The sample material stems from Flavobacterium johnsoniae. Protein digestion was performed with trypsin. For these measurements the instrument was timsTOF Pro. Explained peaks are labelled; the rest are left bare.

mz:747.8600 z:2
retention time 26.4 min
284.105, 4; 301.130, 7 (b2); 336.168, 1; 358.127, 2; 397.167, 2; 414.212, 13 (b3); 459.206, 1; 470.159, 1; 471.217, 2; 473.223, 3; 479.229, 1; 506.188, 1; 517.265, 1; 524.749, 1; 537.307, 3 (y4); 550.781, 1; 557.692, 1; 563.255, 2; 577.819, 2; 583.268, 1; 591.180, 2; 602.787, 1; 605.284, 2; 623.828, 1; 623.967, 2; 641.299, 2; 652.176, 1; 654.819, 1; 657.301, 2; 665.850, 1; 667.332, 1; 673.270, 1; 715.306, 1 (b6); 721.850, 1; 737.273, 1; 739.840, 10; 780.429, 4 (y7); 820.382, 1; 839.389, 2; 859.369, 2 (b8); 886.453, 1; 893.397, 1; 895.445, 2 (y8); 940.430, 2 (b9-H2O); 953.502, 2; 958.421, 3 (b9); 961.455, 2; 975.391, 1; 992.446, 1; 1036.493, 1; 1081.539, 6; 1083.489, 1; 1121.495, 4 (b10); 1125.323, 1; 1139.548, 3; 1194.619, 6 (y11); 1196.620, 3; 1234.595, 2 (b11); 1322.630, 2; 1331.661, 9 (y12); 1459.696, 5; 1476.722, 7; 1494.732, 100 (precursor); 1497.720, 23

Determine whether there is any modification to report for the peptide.
Yep: deamidation on Q5.

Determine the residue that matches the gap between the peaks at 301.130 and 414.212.
Subtraction gives 113.082, which matches the residue mass of leucine or isoleucine (L/I) (113.084).

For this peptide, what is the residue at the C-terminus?
K (lysine).

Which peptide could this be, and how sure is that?
YHLGQ(+0.98)DGSVYLNK, probability 95%